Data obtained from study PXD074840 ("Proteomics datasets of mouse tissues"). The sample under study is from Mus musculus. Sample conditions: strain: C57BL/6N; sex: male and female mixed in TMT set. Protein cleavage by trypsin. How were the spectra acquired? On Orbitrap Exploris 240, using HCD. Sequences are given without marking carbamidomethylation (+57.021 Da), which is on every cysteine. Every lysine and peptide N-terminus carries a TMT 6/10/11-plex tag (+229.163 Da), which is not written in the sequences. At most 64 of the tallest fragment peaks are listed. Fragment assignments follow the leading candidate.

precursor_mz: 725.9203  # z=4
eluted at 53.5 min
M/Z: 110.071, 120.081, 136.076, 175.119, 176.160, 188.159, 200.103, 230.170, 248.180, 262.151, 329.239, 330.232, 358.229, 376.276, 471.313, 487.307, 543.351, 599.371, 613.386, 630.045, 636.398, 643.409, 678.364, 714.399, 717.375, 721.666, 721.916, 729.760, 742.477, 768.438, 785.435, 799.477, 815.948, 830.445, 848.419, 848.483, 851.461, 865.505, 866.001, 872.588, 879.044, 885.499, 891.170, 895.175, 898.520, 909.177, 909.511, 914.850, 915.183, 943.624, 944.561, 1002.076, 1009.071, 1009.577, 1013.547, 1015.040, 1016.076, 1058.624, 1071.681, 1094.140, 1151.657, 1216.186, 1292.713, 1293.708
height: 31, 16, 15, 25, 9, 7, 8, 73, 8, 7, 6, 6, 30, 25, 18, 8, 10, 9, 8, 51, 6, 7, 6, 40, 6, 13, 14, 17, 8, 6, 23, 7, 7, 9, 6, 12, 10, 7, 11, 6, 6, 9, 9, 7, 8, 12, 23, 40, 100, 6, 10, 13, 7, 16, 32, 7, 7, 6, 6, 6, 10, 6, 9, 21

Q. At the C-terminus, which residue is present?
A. R, arginine.

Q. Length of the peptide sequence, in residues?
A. The peptide has 19 residues.

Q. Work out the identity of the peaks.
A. 175.119 (y1 +R), 872.588 (y5), 943.624 (y6 +A), 1071.681 (y7 +Q), 543.351 (y10+++ +KAQ), 879.044 (y11++ +E), 944.561 (y12++ +M), 630.045 (y12+++), 1002.076 (y13++ +D), 1058.624 (y14++ +I), 1094.140 (y15++ +A), 729.760 (y15+++), 1151.657 (y16++ +D), 848.483 (y18+++ +IQ), 358.229 (b1 +Q), 471.313 (b2 +I), 599.371 (b3 +Q), 714.399 (b4 +D), 785.435 (b5 +A), 898.520 (b6 +I), 1013.547 (b7 +D), 815.948 (b10++ +MEK), 851.461 (b11++ +A), 1015.040 (b14++ +QQA), 643.409 (y3-NH3), 742.477 (y4-NH3), 330.232 (a1), 721.666 (p-NH3++++), 200.103 (AQ internal), 487.307 (EK internal), 230.170 (cleaved tag), 721.916 (p-NH3++++ isotope)

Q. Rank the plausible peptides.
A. QIQDAIDMEKAQQALVQKR
Assignment confidence: 0.99
Could also be: nothing close

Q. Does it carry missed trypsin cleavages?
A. Cleavage was missed after K10 and K18, for a total of 2.